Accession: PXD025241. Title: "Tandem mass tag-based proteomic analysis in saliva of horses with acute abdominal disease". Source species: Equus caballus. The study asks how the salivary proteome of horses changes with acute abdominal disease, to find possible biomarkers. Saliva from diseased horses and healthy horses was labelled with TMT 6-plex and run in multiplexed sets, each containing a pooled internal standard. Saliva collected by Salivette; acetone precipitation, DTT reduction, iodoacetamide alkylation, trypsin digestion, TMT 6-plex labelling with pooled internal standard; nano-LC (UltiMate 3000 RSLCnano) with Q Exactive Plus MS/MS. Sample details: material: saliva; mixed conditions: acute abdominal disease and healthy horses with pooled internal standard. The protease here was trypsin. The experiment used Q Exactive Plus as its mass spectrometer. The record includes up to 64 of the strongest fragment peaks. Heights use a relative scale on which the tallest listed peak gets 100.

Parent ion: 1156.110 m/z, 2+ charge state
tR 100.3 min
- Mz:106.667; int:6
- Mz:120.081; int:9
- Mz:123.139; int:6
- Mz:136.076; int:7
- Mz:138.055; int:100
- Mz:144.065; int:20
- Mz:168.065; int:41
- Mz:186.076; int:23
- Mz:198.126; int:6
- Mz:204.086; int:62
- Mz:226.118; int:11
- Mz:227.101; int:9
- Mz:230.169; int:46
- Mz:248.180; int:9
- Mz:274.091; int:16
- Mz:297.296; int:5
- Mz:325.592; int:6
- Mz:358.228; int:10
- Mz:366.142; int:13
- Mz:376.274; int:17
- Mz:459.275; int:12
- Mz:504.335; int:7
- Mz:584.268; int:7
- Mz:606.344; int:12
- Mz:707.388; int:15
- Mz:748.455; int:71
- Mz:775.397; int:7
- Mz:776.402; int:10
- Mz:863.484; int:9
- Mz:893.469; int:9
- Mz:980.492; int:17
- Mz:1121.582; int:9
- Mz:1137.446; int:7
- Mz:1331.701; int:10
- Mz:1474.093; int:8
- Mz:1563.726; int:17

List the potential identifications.
[+229.1629]-GATFTWSPLSGNDPFQK[+229.1629]
Certainty: near certain, 99%

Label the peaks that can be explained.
[(376.274, "y1 +K[+229.1629]"), (504.335, "y2 +Q"), (748.455, "y4 +PF"), (863.484, "y5 +D"), (1121.582, "y8 +SGN"), (1331.701, "y10 +PL"), (358.228, "b2 +[+229.1629]-GA"), (459.275, "b3 +T"), (606.344, "b4 +F"), (707.388, "b5 +T"), (893.469, "b6 +W"), (980.492, "b7 +S"), (584.268, "int PLSGND"), (120.081, "immonium F"), (230.169, "tag ion")]

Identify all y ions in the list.
y1, y2, y4, y5, y8 and y10.

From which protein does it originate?
Ig-like domain-containing protein (A0A9L0SDG9), residues 188 to 204 (not unique: other genes encoding it, 8).

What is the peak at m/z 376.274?
What appears at m/z 376.274 is y1, namely the last residue (K), charge 1+.

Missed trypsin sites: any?
No.